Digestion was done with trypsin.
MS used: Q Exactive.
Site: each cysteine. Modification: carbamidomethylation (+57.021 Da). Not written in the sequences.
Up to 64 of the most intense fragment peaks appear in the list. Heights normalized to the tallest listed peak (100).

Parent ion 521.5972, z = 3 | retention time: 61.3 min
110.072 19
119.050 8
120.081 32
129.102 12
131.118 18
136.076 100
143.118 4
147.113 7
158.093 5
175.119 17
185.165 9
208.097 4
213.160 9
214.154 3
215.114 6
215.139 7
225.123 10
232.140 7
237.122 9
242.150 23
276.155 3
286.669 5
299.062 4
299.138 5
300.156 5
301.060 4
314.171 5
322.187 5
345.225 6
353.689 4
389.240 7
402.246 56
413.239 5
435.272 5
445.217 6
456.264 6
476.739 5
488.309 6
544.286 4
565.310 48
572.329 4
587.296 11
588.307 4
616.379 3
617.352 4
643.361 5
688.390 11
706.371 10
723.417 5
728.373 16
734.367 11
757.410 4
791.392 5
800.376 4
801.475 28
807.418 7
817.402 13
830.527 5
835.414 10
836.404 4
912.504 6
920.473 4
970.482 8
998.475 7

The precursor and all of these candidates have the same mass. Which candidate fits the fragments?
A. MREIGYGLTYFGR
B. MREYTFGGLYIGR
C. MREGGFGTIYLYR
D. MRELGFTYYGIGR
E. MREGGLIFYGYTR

D; MRELGFTYYGIGR. Number of matched b and y ions: 4 for A, 3 for B, 1 for C, 10 for D and 2 for E.

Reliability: high, 99%
Peak assignments:
ion	m/z
Imm-Y	136.076
y4	402.246
y5	565.310
Imm-F	120.081
y1	175.119
y6	728.373
b7-H2O	817.402
b6	734.367
b5	587.296
b7	835.414
a6	706.371
a8	970.482
a7	807.418
b8	998.475
y2	232.140
y2-NH3	215.114
y3	345.225
y1-NH3	158.093
internal ELG	300.156